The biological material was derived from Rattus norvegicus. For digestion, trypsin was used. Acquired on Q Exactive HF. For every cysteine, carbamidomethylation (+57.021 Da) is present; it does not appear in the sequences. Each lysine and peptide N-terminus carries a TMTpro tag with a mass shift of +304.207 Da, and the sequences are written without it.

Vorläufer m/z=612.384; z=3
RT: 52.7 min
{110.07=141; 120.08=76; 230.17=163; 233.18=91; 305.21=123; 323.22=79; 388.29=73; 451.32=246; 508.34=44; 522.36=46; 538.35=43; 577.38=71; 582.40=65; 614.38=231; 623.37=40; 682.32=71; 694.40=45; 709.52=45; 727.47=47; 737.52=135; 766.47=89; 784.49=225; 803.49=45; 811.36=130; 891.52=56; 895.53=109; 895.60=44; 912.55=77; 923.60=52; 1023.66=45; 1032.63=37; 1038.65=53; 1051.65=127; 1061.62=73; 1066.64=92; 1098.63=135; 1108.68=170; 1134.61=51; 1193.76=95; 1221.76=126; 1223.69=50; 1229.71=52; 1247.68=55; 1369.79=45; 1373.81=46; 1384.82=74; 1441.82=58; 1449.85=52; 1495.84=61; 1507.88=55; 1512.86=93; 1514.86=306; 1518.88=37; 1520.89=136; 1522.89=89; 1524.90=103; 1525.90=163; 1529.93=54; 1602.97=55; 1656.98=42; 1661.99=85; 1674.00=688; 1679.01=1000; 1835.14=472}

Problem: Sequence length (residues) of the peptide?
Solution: 7 residues.

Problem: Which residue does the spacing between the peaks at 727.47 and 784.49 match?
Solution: For a gap of 57.02, the match is glycine (G), with residue mass 57.02.

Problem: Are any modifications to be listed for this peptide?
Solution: Nope.

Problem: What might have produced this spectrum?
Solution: KWQGIYK
Estimated probability: 0.99

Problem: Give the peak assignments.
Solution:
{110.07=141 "?"; 120.08=76 "?"; 230.17=163 "?"; 233.18=91 "?"; 305.21=123 "whole tag"; 323.22=79 "?"; 388.29=73 "?"; 451.32=246 "y1"; 508.34=44 "?"; 522.36=46 "?"; 538.35=43 "?"; 577.38=71 "?"; 582.40=65 "?"; 614.38=231 "y2"; 623.37=40 "?"; 682.32=71 "?"; 694.40=45 "?"; 709.52=45 "a1"; 727.47=47 "y3"; 737.52=135 "b1"; 766.47=89 "?"; 784.49=225 "y4"; 803.49=45 "?"; 811.36=130 "?"; 891.52=56 "?"; 895.53=109 "y5-17"; 895.60=44 "a2"; 912.55=77 "y5"; 923.60=52 "b2"; 1023.66=45 "a3"; 1032.63=37 "?"; 1038.65=53 "?"; 1051.65=127 "b3"; 1061.62=73 "?"; 1066.64=92 "?"; 1098.63=135 "y6"; 1108.68=170 "b4"; 1134.61=51 "?"; 1193.76=95 "a5"; 1221.76=126 "b5"; 1223.69=50 "?"; 1229.71=52 "?"; 1247.68=55 "?"; 1369.79=45 "?"; 1373.81=46 "?"; 1384.82=74 "b6"; 1441.82=58 "?"; 1449.85=52 "?"; 1495.84=61 "?"; 1507.88=55 "?"; 1512.86=93 "?"; 1514.86=306 "?"; 1518.88=37 "?"; 1520.89=136 "?"; 1522.89=89 "?"; 1524.90=103 "?"; 1525.90=163 "?"; 1529.93=54 "?"; 1602.97=55 "?"; 1656.98=42 "?"; 1661.99=85 "?"; 1674.00=688 "?"; 1679.01=1000 "?"; 1835.14=472 "p"}

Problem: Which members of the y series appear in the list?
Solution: y1, y2, y3, y4, y5 and y6.

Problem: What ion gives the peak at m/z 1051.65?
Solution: The signal at m/z 1051.65 is annotated b3: the first 3 residues (KWQ), charge 1+.